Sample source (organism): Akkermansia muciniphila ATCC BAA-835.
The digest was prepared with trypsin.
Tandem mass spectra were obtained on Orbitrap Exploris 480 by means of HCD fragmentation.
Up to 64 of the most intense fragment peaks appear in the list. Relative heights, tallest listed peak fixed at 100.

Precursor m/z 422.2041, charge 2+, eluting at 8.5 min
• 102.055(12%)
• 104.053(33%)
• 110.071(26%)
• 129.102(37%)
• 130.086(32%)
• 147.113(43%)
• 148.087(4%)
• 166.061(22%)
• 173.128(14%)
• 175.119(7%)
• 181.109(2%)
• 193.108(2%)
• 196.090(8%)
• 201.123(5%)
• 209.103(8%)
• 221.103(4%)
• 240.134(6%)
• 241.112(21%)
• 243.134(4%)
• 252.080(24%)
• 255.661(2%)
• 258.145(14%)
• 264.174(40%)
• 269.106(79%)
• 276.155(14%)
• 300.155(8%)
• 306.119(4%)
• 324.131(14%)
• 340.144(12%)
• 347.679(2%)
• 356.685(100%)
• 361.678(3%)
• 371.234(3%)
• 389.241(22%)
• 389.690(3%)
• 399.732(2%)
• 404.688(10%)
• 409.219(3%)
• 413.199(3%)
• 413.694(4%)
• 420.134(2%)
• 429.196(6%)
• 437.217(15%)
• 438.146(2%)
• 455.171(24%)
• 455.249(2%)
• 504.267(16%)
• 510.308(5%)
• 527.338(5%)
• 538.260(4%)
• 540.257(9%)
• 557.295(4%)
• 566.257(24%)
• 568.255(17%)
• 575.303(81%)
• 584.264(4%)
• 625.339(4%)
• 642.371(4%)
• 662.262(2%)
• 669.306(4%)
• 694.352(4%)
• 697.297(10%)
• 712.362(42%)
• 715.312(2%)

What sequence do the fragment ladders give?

The precursor at m/z 422.2041 with charge 2+ has a neutral mass of 842.394 Da.

y series from the C-terminal end, starting value H2O + H+ (19.018):
y1 147.113: +128.095 = K
y2 276.155: +129.042 = E
y3 389.241: +113.086 = L/I
y4 504.267: +115.026 = D
y5 575.303: +71.036 = A
y6 712.362: +137.059 = H
Step from the final y ion to the whole peptide (MH+): 131.04 = M

Here is the b series, read from the N-terminus and starting from a proton (1.007):
b2 269.106: +268.099 = perhaps H + M (order unknown)
b3 340.144: +71.038 = A
b4 455.171: +115.027 = D
b5 568.255: +113.084 = L/I
b6 697.297: +129.042 = E
MH+ - H2O - last b ion: 128.09 = K

Record: peptide MHADLEK, matched; mass 842.396 Da, calculated. The steps do not tell L from I, so the letters chosen there are not shown by the ladders.

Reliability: very strong, 99%
Peak assignments: 102.055 = E immonium | 104.053 = M immonium | 110.071 = H immonium | 129.102 = y(1)-H2O | 130.086 = y(1)-NH3 | 147.113 = y(1) | 181.109 = int. HA-CO | 209.103 = int. HA | 241.112 = a(2) | 243.134 = int. LE | 258.145 = y(2)-H2O | 269.106 = b(2) | 276.155 = y(2) | 300.155 = int. ADL | 324.131 = int. HAD | 340.144 = b(3) | 347.679 = y(6)-H2O 2+ | 356.685 = y(6) 2+ | 389.241 = y(3) | 413.199 = parent-H2O 2+ | 413.694 = parent-NH3 2+ | 429.196 = int. ADLE | 437.217 = int. HADL | 455.171 = b(4) | 504.267 = y(4) | 540.257 = a(5) | 557.295 = y(5)-H2O | 568.255 = b(5) | 575.303 = y(5) | 669.306 = a(6) | 694.352 = y(6)-H2O | 697.297 = b(6) | 712.362 = y(6)